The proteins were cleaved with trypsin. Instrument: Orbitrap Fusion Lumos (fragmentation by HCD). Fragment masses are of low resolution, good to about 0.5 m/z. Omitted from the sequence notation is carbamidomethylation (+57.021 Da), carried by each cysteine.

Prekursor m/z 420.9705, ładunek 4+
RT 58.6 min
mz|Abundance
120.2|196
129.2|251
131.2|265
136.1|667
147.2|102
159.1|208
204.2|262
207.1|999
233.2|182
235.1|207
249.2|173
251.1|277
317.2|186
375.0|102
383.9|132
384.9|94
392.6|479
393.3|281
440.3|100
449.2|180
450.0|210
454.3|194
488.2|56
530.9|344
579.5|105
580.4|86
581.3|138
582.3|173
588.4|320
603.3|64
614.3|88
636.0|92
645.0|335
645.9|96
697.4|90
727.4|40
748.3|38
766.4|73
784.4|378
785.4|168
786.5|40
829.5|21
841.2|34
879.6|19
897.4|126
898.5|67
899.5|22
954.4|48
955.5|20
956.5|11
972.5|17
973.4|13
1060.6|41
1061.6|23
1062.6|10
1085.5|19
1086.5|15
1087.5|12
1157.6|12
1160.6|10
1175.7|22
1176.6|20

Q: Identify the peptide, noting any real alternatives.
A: GTSFLDYLSDKHLGK [99%]

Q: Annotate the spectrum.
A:
136.1,Imm-Y
784.4,y7
530.9,y9(2+)
645.0,y11(2+)
588.4,y10(2+)
131.2,a2
204.2,y2
129.2,y1-H2O
159.1,b2
120.2,Imm-F
454.3,y4
317.2,y3
449.2,b8(2+) or y8(2+)
582.3,y5
785.4,y7 iso1
383.9,b7-H2O(2+) or y7-H2O(2+)
897.4,b8 or y8
579.5,y10-H2O(2+)
147.2,y1
440.3,b8-H2O(2+) or y8-H2O(2+)
636.0,y11-H2O(2+)
697.4,y6
614.3,b11(2+)
603.3,b6-H2O
488.2,b5-H2O
1060.6,y9
1061.6,y9 iso1
1175.7,y10
1176.6,y10 iso1

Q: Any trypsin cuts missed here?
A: missed=1; after K11.

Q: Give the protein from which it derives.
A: Bridge-like lipid transfer protein family member 3B (Bltp3b, A2RSJ4), residues 959 to 973.

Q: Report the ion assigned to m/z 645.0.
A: The m/z 645.0 peak is y11(2+), meaning the last 11 residues (LDYLSDKHLGK), charge 2+.

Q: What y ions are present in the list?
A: y1, y2, y3, y4, y5, y6, y7, y9, y10 and y11.